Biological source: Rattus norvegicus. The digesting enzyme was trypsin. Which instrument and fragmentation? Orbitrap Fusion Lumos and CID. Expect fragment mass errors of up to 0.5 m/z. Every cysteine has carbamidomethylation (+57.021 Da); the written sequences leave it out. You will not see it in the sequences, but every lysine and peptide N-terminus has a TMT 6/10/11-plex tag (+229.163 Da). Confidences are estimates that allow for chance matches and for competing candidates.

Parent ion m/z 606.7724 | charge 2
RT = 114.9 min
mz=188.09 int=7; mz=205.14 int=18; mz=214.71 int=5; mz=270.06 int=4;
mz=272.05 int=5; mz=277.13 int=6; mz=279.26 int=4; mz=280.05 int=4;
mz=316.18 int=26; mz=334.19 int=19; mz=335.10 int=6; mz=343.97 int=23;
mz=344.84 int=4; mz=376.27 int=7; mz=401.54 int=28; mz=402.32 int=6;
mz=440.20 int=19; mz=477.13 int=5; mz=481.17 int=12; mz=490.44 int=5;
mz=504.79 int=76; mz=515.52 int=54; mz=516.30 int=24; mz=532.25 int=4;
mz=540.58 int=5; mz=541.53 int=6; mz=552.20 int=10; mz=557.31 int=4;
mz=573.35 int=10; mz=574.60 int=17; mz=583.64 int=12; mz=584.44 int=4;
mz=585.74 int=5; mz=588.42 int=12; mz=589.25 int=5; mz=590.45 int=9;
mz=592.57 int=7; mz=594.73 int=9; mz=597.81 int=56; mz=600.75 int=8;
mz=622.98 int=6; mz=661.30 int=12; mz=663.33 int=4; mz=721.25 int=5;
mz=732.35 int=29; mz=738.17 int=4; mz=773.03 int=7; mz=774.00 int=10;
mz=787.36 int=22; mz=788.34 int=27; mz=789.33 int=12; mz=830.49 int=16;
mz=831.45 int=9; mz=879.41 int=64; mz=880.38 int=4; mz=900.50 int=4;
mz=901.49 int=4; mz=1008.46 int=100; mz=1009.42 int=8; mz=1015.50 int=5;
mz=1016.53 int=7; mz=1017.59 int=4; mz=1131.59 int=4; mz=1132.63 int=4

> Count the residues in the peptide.
8 residues long.

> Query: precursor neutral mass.
Mass (neutral) 1211.530 Da, computed as (m/z − 1.00728) × 2.

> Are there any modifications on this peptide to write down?
Yes; oxidation on M6.

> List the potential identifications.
{"STNEAM[Oxidation]EW": "99%"}

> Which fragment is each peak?
- 205.14: y1
- 334.19: y2
- 481.17: y3
- 552.20: y4
- 532.25: b3
- 661.30: b4
- 732.35: b5
- 879.41: b6
- 1008.46: b7
- 188.09: y1-NH3
- 316.18: y2-H2O
- 663.33: y5-H2O
- 597.81: precursor-H2O^2
- 880.38: b6 13C
- 1009.42: b7 13C